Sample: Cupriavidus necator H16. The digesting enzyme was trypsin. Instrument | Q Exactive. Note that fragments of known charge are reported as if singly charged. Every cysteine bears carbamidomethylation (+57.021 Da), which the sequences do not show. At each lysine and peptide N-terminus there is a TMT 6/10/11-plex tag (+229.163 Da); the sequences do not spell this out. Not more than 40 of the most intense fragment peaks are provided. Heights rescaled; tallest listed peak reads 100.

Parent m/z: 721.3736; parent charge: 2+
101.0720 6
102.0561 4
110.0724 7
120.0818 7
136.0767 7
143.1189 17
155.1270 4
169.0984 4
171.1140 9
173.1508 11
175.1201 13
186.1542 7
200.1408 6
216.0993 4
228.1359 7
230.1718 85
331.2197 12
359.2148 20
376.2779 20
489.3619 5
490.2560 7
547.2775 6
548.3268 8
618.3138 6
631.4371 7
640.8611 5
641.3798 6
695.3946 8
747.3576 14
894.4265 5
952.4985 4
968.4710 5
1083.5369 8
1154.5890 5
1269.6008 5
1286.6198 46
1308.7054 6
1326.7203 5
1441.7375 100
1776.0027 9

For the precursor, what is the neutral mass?
1440.733 Da, the result of (m/z minus 1.00728) times 2.

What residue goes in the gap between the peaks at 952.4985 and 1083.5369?
The gap is 131.0384, which matches methionine (M), residue mass 131.0405.

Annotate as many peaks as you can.
102.0561	immonium E
120.0818	immonium F
230.1718	intact tag
331.2197	a1
359.2148	b1
490.2560	b2
547.2775	b3
548.3268	y3
618.3138	b4
695.3946	y4
747.3576	b5
894.4265	b6
952.4985	y7
1083.5369	y8
1308.7054	b8
1441.7375	precursor

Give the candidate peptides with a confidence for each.
EMGAEFGKD [near certain, 99%]

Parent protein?
Pyrroline-5-carboxylate reductase (proC, Q0K740), residues 270 to 278.

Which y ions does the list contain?
y3, y4, y7 and y8.

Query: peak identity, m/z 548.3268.
At m/z 548.3268: y3, corresponding to the last 3 residues (GKD), charge 1+.

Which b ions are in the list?
b1, b2, b3, b4, b5, b6 and b8.